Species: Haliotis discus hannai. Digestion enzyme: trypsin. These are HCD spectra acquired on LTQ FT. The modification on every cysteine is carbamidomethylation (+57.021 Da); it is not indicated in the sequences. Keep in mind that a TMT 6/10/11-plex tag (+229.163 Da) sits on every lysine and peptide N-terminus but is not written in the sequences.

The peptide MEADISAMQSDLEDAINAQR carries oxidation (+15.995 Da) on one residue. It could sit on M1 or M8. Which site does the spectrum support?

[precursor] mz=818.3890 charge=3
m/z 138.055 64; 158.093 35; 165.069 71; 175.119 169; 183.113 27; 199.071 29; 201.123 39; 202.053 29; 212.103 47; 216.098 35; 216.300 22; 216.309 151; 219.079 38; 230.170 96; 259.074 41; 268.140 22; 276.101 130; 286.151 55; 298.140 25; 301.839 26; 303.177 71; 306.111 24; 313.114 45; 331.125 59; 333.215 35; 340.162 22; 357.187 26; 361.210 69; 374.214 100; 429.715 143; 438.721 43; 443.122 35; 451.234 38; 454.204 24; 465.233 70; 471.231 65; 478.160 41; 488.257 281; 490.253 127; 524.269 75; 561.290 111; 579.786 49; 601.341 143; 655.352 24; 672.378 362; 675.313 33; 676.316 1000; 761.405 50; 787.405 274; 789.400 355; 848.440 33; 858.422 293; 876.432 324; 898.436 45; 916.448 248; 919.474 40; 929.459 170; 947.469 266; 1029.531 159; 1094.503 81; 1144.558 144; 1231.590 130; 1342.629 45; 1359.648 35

Evidence: b4 at 676.316, b5 at 789.400 and b6 at 876.432. Fits M8. Does not fit M1. M8 is the modified position, so the peptide reads MEADISAM[Oxidation]QSDLEDAINAQR.

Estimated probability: 99%
Fragment matches:
- y1, 175.119
- y2, 303.177
- y3, 374.214
- y4, 488.257
- y5, 601.341
- y6, 672.378
- y7, 787.405
- y8, 916.448
- y9, 1029.531
- y10, 1144.558
- y11, 1231.590
- y12, 1359.648
- b1, 361.210
- b2, 490.253
- b3, 561.290
- b4, 676.316
- b5, 789.400
- b6, 876.432
- b7, 947.469
- b8, 1094.503
- y1-NH3, 158.093
- y2-NH3, 286.151
- y3-NH3, 357.187
- y4-NH3, 471.231
- y6-NH3, 655.352
- y8-H2O, 898.436
- y12-NH3, 1342.629
- b6-H2O, 858.422
- b7-H2O, 929.459
- a1, 333.215
- a5, 761.405
- a6, 848.440
- a7, 919.474
- int. IS-H2O, 183.113
- int. IS, 201.123
- int. QS, 216.098
- int. AM[Oxidation], 219.079
- int. M[Oxidation]Q, 276.101
- int. SAM[Oxidation], 306.111
- int. QSD-H2O, 313.114
- int. QSD, 331.125
- int. M[Oxidation]QSD, 478.160
- whole tag, 230.170